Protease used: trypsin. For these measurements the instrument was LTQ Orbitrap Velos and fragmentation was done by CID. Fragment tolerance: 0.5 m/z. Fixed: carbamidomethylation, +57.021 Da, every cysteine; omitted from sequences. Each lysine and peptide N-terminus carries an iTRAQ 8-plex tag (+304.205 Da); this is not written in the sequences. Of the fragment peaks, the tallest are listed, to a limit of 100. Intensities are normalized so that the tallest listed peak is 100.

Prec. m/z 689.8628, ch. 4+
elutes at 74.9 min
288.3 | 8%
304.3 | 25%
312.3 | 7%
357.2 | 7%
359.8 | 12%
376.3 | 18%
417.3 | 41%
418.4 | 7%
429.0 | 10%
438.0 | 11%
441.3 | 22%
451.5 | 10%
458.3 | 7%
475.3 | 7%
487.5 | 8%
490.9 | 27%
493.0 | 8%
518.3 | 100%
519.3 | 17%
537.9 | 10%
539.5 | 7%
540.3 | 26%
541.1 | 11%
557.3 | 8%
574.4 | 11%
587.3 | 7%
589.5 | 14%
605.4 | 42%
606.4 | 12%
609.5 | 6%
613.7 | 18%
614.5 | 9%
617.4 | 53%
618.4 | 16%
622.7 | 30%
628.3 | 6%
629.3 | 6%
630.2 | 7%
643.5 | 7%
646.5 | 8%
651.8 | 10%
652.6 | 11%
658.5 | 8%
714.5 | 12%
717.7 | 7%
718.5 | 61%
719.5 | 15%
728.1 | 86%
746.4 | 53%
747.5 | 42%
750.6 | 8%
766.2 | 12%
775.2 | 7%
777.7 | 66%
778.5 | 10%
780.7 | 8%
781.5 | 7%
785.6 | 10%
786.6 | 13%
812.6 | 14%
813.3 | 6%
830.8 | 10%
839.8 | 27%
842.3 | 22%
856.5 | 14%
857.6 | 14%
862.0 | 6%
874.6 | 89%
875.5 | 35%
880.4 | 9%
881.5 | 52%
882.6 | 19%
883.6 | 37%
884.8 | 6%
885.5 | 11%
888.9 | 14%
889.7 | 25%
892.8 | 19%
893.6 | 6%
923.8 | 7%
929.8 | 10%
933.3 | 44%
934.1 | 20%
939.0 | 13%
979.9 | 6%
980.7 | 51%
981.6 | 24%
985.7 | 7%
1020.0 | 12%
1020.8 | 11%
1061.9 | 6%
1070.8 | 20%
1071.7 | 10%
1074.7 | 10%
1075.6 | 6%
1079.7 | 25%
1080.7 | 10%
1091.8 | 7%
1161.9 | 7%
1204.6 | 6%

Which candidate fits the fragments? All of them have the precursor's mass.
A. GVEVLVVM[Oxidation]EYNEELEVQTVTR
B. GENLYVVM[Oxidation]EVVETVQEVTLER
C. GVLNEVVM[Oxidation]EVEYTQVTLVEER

Candidate B. b and y ions matched in the spectrum: 2 for A, 22 for B and 7 for C.

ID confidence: 99%
Assignments:
518.3  y4
874.6  y7
728.1  b10^2+
777.7  b11^2+
718.5  b4
617.4  y5
746.4  y6
881.5  b5
980.7  b6
933.3  b14-18^2+
605.4  b3
417.3  y3
883.6  b13-18^2+
875.5  y7 iso1
839.8  y14^2+
1079.7  b7
304.3  y2
981.6  b6 iso1
842.3  b12^2+
1070.8  b16^2+
882.6  b5 iso1
519.3  y4 iso1
618.4  y5 iso1
719.5  b4 iso1
856.5  y7-18
888.9  y15^2+
1020.0  y17^2+
766.2  y13^2+
606.4  b3 iso1
438.0  y7^2+
1080.7  b7 iso1
1074.7  y9
537.9  y9^2+
487.5  y8^2+
418.4  y3 iso1
587.3  b3-18
1075.6  y9 iso1